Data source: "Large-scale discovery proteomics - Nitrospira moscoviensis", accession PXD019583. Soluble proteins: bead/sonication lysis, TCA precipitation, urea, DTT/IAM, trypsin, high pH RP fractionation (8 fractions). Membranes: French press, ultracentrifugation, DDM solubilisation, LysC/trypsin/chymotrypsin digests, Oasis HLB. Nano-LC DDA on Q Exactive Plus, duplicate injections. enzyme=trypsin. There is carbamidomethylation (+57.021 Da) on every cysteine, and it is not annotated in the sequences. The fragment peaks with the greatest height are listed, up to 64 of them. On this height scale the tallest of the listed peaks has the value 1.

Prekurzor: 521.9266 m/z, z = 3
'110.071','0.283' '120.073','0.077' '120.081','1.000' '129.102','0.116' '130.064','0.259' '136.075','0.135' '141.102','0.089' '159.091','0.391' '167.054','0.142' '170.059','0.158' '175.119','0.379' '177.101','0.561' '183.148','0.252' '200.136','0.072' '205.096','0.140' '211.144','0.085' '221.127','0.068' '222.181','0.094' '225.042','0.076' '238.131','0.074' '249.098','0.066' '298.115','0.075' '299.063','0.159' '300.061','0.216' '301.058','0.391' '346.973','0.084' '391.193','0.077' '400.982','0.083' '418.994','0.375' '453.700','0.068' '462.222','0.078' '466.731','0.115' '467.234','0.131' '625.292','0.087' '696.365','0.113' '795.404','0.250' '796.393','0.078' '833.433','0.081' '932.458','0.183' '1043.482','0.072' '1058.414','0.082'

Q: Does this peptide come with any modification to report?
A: The answer is no.

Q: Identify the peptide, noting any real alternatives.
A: GFLWQHGLYATDR
Certainty: confident, 99%
Close rivals: -

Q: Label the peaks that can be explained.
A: 175.12: y1, 391.19: y3, 625.29: y5, 795.40: y7, 932.46: y8, 466.73: y8++, 205.10: b2, 1043.48: y9-NH3, 177.10: a2, 110.07: immonium H, 120.08: immonium F, 136.08: immonium Y, 159.09: immonium W, 467.23: y8++ isotope

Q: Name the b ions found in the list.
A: b2.